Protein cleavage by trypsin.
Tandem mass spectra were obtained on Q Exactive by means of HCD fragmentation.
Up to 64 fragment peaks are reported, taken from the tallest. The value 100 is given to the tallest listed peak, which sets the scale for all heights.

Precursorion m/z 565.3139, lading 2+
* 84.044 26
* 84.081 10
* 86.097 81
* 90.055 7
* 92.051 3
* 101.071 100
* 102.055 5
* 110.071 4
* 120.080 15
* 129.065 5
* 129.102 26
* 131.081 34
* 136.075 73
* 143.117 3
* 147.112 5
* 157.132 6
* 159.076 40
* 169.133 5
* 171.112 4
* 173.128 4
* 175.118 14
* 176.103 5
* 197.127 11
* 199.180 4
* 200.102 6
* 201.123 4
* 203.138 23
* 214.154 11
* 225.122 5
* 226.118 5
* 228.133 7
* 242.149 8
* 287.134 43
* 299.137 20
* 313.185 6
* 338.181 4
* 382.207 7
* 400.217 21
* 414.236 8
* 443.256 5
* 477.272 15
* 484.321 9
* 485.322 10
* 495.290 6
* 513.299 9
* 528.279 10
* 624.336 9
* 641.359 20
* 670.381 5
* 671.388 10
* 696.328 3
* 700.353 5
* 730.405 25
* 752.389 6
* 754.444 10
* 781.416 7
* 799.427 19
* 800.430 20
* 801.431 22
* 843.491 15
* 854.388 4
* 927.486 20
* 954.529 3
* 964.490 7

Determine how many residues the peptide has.
Peptide length = 11 residues.

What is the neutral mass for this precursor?
Using (m/z − 1.00728) × 2, the mass is 1128.613 Da.

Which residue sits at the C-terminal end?
Alanine (A).

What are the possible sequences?
SAQLGDKVQLA (99%)

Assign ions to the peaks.
84.044 = Q-NH3 immonium, 84.081 = K-NH3 immonium, 86.097 = L/I immonium, 90.055 = y1+, 101.071 = Q immonium, 131.081 = a2+, 159.076 = b2+, 203.138 = y2+, 287.134 = b3+, 313.185 = y3-H2O+, 382.207 = b4-H2O+, 400.217 = b4+, 414.236 = internal LGDK, 477.272 = y9-H2O++, 700.353 = b7+, 730.405 = y7+, 781.416 = b8-H2O+, 799.427 = b8+, 843.491 = y8+, 927.486 = b9+, 954.529 = y9-NH3+

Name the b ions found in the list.
b2, b3, b4, b7, b8 and b9.